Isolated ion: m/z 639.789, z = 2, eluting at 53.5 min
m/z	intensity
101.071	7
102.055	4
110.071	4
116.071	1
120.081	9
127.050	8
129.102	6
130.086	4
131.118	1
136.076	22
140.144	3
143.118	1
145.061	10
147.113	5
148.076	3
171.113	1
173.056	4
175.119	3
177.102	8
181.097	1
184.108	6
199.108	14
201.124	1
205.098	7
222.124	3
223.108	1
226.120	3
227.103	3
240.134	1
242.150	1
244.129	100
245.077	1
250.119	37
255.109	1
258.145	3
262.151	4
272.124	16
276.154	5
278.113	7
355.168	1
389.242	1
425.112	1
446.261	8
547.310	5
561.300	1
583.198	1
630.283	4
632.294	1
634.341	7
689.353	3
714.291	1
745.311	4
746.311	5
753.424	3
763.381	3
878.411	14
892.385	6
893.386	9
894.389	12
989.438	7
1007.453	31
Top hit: [+57.0215]-DVEDESTGLEK (confidence 80%); D[+57.0215]VEDESTGLEK (confidence 5%)
Fragment annotation, taking the likeliest candidate: 147.11 = y1, 276.15 = y2, 389.24 = y3, 446.26 = y4, 547.31 = y5, 634.34 = y6, 763.38 = y7, 878.41 = y8, 1007.45 = y9, 173.06 = b1, 272.12 = b2, 129.10 = y1-H2O, 130.09 = y1-NH3, 258.15 = y2-H2O, 989.44 = y9-H2O, 145.06 = a1, 244.13 = a2, 143.12 = int GL-CO, 171.11 = int GL, 245.08 = int ED, 102.06 = imm. E

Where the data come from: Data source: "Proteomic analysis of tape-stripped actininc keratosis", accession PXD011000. The sample was obtained from Homo sapiens. Sample conditions: material: skin stratum corneum (tape strip); clinical group: actinic keratosis lesion. The protein sample was treated with trypsin for digestion. Mass spectrometer Q Exactive, fragmentation HCD.